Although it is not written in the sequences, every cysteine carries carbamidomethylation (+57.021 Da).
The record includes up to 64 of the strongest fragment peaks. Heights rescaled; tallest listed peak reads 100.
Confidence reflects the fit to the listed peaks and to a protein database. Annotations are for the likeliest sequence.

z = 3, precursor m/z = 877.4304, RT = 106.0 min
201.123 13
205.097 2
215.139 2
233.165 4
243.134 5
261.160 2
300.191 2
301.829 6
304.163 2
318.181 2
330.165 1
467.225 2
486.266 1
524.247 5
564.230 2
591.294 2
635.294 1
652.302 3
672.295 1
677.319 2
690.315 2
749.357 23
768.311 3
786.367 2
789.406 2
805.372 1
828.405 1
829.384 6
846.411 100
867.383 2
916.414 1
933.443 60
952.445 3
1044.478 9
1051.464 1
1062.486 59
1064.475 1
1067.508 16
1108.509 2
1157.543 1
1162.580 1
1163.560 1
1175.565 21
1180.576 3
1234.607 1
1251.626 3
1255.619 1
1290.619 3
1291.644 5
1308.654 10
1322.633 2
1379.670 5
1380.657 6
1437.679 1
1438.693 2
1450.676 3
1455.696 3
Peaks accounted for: b2 at 201.123, internal GF at 205.097, internal IE-CO at 215.139, internal FI-CO at 233.165, internal IE at 243.134, internal FI at 261.160, b3 at 300.191, y2 at 304.163, internal GFI at 318.181, internal IES at 330.165, y3 at 467.225, b5-H2O at 486.266, y4 at 524.247, y5 at 652.302, internal PPQGYE at 672.295, y6 at 749.357, b8 at 789.406, y7-H2O at 828.405, y7-NH3 at 829.384, y7 at 846.411, y8-NH3 at 916.414, y8 at 933.443, y9-H2O at 1044.478, y9 at 1062.486, b10 at 1067.508, y10-H2O at 1157.543, b11-H2O at 1162.580, b11-NH3 at 1163.560, y10 at 1175.565, b11 at 1180.576, b12-NH3 at 1234.607, b12 at 1251.626, b13-H2O at 1290.619, b13-NH3 at 1291.644, b13 at 1308.654, y11 at 1322.633, y12 at 1379.670, b14-H2O at 1437.679, b14-NH3 at 1438.693, y13 at 1450.676, b14 at 1455.696
First choice: TVVGFN(deam)GLYDLAGFIESPPQGYER - 95%
Chemical formula: C121H176N28O38; Theoretical neutral mass: 2629.2700 Da; Error: -0.3 ppm; Explained intensity: 91%; Bonds covered: 16 of 23; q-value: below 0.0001; From protein: Kynurenine formamidase (SMACR_06785, A0A8S8ZPL0); Residues: 271-294; Taxon: Sordaria macrospora

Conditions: The sample under study is from Sordaria macrospora. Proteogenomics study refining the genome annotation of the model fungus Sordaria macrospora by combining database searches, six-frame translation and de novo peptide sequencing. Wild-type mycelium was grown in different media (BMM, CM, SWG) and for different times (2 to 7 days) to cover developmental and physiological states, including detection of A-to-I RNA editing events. Sample conditions: strain: R19027 (wild type); genotype: wild type; genome: PRJNA391581; material: mycelium; time: 7 days; medium: BMM liquid medium; method: trypsin digestion, pH 8. Cleavage enzyme: trypsin.